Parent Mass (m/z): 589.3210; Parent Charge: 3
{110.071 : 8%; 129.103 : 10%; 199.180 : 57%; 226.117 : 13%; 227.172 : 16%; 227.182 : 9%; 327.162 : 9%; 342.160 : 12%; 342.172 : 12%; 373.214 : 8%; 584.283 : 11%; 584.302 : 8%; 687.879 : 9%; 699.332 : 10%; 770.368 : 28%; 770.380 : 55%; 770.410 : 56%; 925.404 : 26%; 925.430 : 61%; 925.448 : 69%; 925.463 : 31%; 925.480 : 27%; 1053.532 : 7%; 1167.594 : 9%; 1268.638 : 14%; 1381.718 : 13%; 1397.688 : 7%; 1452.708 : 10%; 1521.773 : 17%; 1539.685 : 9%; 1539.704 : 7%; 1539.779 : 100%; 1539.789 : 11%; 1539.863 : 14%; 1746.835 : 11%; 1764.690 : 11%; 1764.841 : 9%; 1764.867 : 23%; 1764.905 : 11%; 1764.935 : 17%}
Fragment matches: y3 +PPE 342.160, y6 +SNR 699.332, y8 +PE 925.430, y9 +K 1053.532, y10 +N 1167.594, y10²⁺ 584.283, y12 +LT 1381.718, y13 +A 1452.708, y14 +S 1539.779, y14²⁺ 770.380, b2 +LI 227.172, b12 1268.638, y14-H2O 1521.773, a2 199.180
Best candidate: LISALTNKPESNRPPE - near certain, 99%
Mods: none | Calculated mass: 1764.9370 Da | Error: +2.4 ppm | Explained intensity: 46% | From protein: EF-hand calcium-binding domain-containing protein 14 (EFCAB14, O75071) | Protein's organism: Homo sapiens | Measured neutral mass: 1764.941 Da

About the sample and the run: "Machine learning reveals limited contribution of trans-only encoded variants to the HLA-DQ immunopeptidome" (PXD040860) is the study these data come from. The sample analysed here came from Homo sapiens. HLA-DQ-bound peptides were purified with an HLA-DQ-specific antibody from 16 HLA-homozygous B lymphoblastoid cell lines covering 14 frequent HLA-DQ molecules. The data were used to train and evaluate a peptide presentation predictor and to test whether trans-only HLA-DQ alpha/beta variants contribute to the HLA-DQ immunopeptidome. Each cell line's eluate was fractionated by reversed-phase HPLC, and each fraction was run separately. Sample conditions: run type: fraction series; strain: IHW09052; material: HLA-homozygous B lymphoblastoid cells; medium: RPMI with 15% fetal bovine serum and sodium pyruvate; extract: HLA-DQ-bound peptides (SPVL3 antibody affinity eluate); fraction: RP-HPLC fraction 18. Protease digestion: not performed. What were the spectra measured on? TripleTOF 5600.